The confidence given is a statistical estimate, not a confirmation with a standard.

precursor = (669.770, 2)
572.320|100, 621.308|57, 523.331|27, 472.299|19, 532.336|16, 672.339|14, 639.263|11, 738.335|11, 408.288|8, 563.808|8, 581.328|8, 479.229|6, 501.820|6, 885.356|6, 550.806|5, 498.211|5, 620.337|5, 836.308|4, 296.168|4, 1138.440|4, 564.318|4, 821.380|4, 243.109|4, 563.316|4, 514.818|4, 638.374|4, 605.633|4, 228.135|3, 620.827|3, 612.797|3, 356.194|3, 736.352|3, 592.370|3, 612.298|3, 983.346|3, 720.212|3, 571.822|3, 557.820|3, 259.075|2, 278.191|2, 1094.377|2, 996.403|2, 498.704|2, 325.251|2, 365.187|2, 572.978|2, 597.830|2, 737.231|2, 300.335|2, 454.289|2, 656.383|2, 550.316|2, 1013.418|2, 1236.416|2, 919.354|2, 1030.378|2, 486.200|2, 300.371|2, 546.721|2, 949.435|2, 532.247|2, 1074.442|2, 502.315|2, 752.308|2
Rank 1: INQM[Oxidation]VC[Carbamidomethyl]NS[Phospho]DR[Label:13C(6)]
ID confidence: 99%
Lower-ranked matches: nothing close
Formula: C41[13C]6H82N17O22PS2
Monoisotopic mass: 1337.5201 Da
Bonds covered: 4 of 9
Source protein: Retinoblastoma-associated protein (RB1, P06400)
Position in protein: 848-857
Ions assigned: 296.17 [y2] | 836.31 [y6] | 983.35 [y7] | 228.14 [b2] | 356.19 [b3] | 365.19 [y3-H3PO4] | 479.23 [y4-H3PO4] | 639.26 [y5-H3PO4] | 720.21 [y5-NH3] | 738.34 [y6-H3PO4] | 1013.42 [y8-H3PO4] | 1094.38 [y8-NH3] | 486.20 [b4-NH3]

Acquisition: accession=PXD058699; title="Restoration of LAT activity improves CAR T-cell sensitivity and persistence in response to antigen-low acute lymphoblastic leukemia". The biological source of the sample is Homo sapiens. The study asks why CD22BBz CAR T-cells respond poorly to antigen-low leukemia, using SILAC phosphoproteomics. CD22BBz CAR Jurkat cells were co-incubated for 15 minutes with NALM6 cells expressing wild-type or low CD22. Heavy and light CAR-Jurkat cells were mixed per replicate, with label-flip in two of four replicates. Sample details: strain: Jurkat (CD22BBz CAR clone) co-incubated with NALM6; material: cells; time: 15 min co-incubation; extract: phosphopeptides (TiO2 and Fe-NTA enrichment); fraction: high pH fraction 11. The peptides come from proteins digested with trypsin. Tandem mass spectra were obtained on Q Exactive HF-X by means of HCD fragmentation.